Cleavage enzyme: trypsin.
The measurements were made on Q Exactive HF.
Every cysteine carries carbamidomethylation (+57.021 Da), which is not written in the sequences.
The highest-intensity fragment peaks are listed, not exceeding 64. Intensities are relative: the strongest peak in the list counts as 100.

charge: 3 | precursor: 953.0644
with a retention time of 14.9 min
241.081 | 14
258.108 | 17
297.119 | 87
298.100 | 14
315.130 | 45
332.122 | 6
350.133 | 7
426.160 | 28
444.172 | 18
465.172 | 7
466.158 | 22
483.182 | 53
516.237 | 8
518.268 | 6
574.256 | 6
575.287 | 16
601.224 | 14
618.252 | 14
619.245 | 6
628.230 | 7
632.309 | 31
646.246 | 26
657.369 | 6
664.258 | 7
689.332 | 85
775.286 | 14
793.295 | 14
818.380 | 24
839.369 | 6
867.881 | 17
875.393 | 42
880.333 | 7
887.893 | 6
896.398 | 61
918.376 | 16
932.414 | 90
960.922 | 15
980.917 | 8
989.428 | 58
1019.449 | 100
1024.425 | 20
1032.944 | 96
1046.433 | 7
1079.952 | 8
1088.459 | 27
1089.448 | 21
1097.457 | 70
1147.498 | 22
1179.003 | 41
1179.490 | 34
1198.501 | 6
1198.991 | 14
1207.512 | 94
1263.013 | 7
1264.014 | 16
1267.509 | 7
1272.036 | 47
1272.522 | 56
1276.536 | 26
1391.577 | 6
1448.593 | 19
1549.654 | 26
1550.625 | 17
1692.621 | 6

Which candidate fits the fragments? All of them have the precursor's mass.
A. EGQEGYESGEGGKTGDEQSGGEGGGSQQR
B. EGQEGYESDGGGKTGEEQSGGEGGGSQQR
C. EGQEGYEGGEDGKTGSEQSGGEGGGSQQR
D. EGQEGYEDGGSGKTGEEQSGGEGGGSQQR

Option A.

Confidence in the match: almost certain
Annotation: 258.108 = internal-QE | 297.119 = b3-H2O | 298.100 = b3-NH3 | 315.130 = b3 | 332.122 = internal-EGY-H2O | 350.133 = internal-EGY | 426.160 = b4-H2O | 444.172 = b4 | 483.182 = b5-H2O | 518.268 = y4 | 574.256 = y12++ | 575.287 = y5 | 632.309 = y6 | 646.246 = b6-H2O | 664.258 = b6 | 689.332 = y7 | 775.286 = b7-H2O | 793.295 = b7 | 818.380 = y8 | 839.369 = y17++ | 867.881 = y18++ | 875.393 = y9 | 880.333 = b8 | 887.893 = y19-NH3++ | 896.398 = y19++ | 932.414 = y10 | 960.922 = y20++ | 980.917 = y21-NH3++ | 989.428 = y21++ | 1019.449 = y11 | 1024.425 = y22-NH3++ | 1032.944 = y22++ | 1088.459 = y23-H2O++ | 1097.457 = y23++ | 1147.498 = y12 | 1179.003 = y24++ | 1198.501 = y25-H2O++ | 1198.991 = y25-NH3++ | 1207.512 = y25++ | 1263.013 = y26-H2O++ | 1272.036 = y26++ | 1276.536 = y13 | 1391.577 = y14 | 1448.593 = y15 | 1549.654 = y16